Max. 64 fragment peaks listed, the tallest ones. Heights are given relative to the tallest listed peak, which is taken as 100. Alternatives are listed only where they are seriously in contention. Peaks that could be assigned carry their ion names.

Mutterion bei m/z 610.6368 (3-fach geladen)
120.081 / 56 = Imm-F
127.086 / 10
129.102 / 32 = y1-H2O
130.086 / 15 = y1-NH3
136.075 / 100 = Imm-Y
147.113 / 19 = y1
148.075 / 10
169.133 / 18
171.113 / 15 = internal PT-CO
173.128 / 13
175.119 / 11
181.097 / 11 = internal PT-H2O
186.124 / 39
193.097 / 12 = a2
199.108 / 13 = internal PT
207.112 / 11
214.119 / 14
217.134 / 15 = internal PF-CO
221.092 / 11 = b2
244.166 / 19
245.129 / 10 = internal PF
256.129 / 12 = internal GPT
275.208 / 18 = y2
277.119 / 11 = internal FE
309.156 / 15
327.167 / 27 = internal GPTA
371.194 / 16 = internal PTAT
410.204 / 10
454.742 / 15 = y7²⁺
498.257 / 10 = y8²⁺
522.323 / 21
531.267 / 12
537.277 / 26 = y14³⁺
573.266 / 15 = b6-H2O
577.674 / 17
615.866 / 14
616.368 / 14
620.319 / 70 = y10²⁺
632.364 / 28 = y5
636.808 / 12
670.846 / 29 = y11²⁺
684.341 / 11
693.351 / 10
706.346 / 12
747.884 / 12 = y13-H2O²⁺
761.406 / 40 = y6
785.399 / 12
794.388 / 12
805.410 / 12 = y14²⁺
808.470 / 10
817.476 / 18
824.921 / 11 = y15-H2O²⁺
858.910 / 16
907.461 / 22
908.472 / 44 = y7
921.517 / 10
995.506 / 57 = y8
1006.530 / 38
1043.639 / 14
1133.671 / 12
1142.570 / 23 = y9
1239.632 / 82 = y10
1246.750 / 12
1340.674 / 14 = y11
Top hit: YGPTATPFSFEDEIKK
Reliability: 99%
PTMs: none
Theoretical neutral mass: 1828.8883 Da
Backbone bonds with an ion: 10 of 15
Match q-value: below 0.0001
Protein: Glutathione peroxidase (KIW84_032241, A0A9D5B1M3)
Neutral mass: 1828.889 Da
Stretches of unproven order: Y1-G2, P3-A5, D12-I14

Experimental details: Sample source (organism): Lathyrus oleraceus. Sample conditions: material: chloroplast membrane fraction; extract: sucrose gradient membrane fraction, in-gel tryptic digest. Proteolysis was carried out with trypsin. Data were collected on Orbitrap Eclipse.